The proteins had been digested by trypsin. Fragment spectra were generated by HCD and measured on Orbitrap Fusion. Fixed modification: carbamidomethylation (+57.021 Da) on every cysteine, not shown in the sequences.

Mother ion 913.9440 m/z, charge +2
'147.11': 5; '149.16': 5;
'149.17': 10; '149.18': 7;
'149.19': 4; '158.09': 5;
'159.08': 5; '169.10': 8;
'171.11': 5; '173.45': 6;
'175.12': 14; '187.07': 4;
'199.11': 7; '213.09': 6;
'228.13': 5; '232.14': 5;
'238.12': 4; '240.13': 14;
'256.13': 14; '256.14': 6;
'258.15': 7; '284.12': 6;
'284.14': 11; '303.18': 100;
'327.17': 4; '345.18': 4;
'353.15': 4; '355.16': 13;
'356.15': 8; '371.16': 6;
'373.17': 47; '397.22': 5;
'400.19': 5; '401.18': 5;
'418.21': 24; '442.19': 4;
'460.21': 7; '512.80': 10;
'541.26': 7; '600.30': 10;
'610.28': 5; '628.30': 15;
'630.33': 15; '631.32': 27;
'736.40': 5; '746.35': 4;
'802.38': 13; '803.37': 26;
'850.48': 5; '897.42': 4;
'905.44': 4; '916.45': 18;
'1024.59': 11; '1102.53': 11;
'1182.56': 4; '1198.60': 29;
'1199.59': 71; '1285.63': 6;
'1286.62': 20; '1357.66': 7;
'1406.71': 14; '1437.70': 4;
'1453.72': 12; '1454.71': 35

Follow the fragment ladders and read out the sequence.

The neutral mass of the precursor (m/z 913.9440, 2+) is 1825.873 Da.

y ladder (C-terminus first), start = water + proton (19.018):
y1 175.12: +156.10 = R
y2 232.14: +57.02 = G
y3 303.18: +71.04 = A
y4 418.21: +115.03 = possibly D
y6 631.32: +213.11 = possibly G + R, or N + V
y7 746.35: +115.03 = D
y8 803.37: +57.02 = G
y9 916.45: +113.08 = L/I
y10 1102.53: +186.08 = W
y11 1199.59: +97.06 = P
y12 1286.62: +87.03 = S
y13 1357.66: +71.04 = A
y14 1454.71: +97.05 = P
The last y ion falls 372.17 short of MH+, which corresponds to possibly W + W

b ladder from the N-terminus, baseline proton = 1.007:
b2 258.15: +257.14 = possibly E + K, or R + T
b3 373.17: +115.02 = D
b5 541.26: +168.09 = possibly A + P
b6 628.30: +87.04 = S

So far the sequence reads [257.14 Da]DPASPWLGD[213.11 Da][115.03 Da]AGR, with masses in place of the unread parts. Any L could be I.

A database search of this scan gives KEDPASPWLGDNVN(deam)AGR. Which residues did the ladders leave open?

257.14 Da is KE, whose residues add up to 257.138.
213.11 Da is NV, whose residues add up to 213.111.
115.03 Da is N(deam), whose residues add up to 115.027.
Its calculated mass is 1825.859 Da, and the precursor gives 1825.873.

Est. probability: 0.90
Peak identities:
- 303.18: y3
- 1199.59: y11
- 373.17: b3
- 1454.71: y14
- 631.32: y6
- 803.37: y8
- 418.21: y4
- 1286.62: y12
- 916.45: y9
- 628.30: b6
- 240.13: b2-H2O
- 256.13: PAS internal
- 175.12: y1
- 355.16: b3-H2O
- 284.14: PW internal
- 1102.53: y10
- 600.30: y11++
- 356.15: b3-NH3
- 169.10: PA internal
- 258.15: b2
- 1357.66: y13
- 541.26: b5
- 371.16: DPAS internal
- 284.12: DPA internal
- 256.14: PW-CO internal
- 213.09: DP internal
- 610.28: b6-H2O
- 232.14: y2
- 158.09: y1-NH3
- 400.19: y4-H2O
- 159.08: AS internal
- 171.11: LG internal
- 397.22: PWL internal
- 401.18: y4-NH3
- 1182.56: y11-NH3
- 238.12: PAS-H2O internal
- 345.18: a3
- 746.35: y7
- 905.44: parent-NH3++
- 187.07: N(deam)A internal